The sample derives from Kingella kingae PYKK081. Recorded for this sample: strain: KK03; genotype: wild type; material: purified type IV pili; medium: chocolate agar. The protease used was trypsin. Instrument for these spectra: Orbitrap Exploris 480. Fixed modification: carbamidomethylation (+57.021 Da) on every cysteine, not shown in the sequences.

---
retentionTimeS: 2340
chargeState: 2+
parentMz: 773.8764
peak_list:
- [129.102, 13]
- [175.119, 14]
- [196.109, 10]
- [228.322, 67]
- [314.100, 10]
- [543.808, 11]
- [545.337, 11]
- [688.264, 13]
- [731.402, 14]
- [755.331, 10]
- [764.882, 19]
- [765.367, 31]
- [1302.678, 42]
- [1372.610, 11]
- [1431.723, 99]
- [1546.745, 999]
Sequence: DESEQARGELAVSR
Reliability: 0.90
Other contenders: none found
PTMs: none
Theoretical neutral mass: 1545.7383 Da
Precursor mass error: -0.0 ppm
Intensity explained: 92%
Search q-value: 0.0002
Organism: Kingella kingae
Peak assignments: 175.12 -> y1, 545.34 -> y5, 731.40 -> y7, 543.81 -> y10++, 1302.68 -> y12, 1431.72 -> y13, 1372.61 -> b13, 314.10 -> b3-H2O, 764.88 -> parent-H2O++, 765.37 -> parent-NH3++, 1546.75 -> parent